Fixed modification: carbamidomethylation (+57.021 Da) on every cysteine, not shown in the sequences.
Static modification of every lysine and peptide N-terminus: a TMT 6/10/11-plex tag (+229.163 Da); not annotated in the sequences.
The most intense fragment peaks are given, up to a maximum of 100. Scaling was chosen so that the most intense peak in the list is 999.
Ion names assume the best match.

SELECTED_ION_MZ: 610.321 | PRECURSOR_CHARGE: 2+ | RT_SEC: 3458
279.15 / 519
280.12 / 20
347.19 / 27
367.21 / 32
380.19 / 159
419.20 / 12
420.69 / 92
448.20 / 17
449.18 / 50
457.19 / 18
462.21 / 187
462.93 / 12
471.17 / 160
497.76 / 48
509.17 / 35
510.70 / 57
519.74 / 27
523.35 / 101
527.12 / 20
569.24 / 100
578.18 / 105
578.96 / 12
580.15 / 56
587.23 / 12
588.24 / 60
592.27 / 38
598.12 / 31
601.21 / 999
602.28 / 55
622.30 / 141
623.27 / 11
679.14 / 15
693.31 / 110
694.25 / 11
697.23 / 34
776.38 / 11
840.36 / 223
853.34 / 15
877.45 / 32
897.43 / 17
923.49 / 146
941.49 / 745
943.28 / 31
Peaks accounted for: 279.15 y(2)+, 347.19 b(5)++, 367.21 b(1)+, 380.19 y(3)+, 420.69 b(6)++, 462.21 b(7)-H2O++, 471.17 b(7)++, 509.17 y(4)-H2O+, 519.74 b(8)++, 523.35 b(3)+, 527.12 y(4)+, 580.15 y(5)-H2O+, 598.12 y(5)+, 601.21 precursor-H2O++, 622.30 b(4)+, 623.27 b(4)+ iso1, 693.31 b(5)+, 694.25 b(5)+ iso1, 697.23 y(6)+, 840.36 b(6)+, 923.49 b(7)-H2O+, 941.49 b(7)+
Peptide: HGVVAM(+15.99)TPY
P(correct): 0.99
Chemical formula: C52[13C]4H87N12[15N]O15S
Calculated monoisotopic mass: 1218.6270 Da

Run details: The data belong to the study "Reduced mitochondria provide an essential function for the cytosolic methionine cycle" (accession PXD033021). The sample material stems from Paratrimastix pyriformis. Recorded for this sample: material: cells; tmt channels: differential centrifugation subcellular fractions (LOPIT). The enzyme used for digestion was trypsin. Instrument and fragmentation method: Orbitrap Fusion, CID. MS2 resolution: low (0.5 m/z tolerance).